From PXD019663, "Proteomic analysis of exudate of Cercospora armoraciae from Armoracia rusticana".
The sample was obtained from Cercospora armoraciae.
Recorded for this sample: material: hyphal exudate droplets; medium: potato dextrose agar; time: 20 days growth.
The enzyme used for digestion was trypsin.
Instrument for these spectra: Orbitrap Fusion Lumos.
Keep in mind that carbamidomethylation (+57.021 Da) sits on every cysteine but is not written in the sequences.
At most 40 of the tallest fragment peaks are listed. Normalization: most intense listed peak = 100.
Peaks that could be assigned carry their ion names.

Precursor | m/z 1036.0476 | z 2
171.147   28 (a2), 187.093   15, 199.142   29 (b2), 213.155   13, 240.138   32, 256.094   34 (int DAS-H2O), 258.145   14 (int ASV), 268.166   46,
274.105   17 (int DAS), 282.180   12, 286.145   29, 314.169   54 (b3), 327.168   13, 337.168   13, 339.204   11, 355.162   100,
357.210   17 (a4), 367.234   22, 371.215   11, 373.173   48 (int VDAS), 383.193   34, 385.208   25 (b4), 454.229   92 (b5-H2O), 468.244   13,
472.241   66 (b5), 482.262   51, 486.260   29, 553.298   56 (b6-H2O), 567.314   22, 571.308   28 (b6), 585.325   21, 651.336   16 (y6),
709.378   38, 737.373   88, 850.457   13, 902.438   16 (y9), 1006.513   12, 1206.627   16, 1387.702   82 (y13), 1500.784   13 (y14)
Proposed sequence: VVDASVIPFQLGGHPTATVY, probability 90%
Modified residues: none
Molecular formula: C96H147N23O28
Mass error: +1.0 ppm
Matched intensity: 49%
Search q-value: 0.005
Protein match: Glucose-methanol-choline oxidoreductase N-terminal domain-containing protein (CKM354_000878900, A0A9P3FFN3)
Precursor neutral mass: 2070.081 Da
Specificity: one end was not made by the enzyme
Order taken from the database: P8-L11, G12-H14, P15-Y20